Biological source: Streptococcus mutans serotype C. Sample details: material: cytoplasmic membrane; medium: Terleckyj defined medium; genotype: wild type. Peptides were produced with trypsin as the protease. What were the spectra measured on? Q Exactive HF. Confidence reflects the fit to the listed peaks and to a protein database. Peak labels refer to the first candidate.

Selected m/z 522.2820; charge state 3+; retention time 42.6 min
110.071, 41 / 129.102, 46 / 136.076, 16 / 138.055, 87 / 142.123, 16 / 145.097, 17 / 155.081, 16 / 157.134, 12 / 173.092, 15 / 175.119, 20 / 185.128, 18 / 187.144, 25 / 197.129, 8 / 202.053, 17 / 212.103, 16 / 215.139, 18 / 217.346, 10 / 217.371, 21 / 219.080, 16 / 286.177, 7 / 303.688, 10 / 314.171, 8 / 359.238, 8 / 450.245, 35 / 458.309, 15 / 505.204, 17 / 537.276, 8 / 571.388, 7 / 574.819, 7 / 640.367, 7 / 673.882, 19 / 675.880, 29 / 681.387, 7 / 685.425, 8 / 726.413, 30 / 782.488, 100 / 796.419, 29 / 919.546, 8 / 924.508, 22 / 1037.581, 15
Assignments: 175.119 (y1), 359.238 (y3), 458.309 (y4), 571.388 (y5), 685.425 (y6), 782.488 (y7), 919.546 (y8), 673.882 (y12²⁺), 219.080 (b2), 155.081 (b2-CH4SO), 314.171 (internal-AEL), 110.071 (immonium H)
Best hit: AM[Oxidation]AELNHPNIVAIR
Match probability: 0.99
Modified residues: oxidation on M2
Molecular formula: C67H113N21O20S
Theoretical neutral mass: 1563.8191 Da
Explained intensity: 32%
Bond coverage: 8 of 13
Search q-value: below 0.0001
Protein match: Serine/threonine-protein kinase StkP (pknB, A0AAX1K050)
Protein positions: 64-77
Taxon: Streptococcus mutans
Neutral mass: 1563.824 Da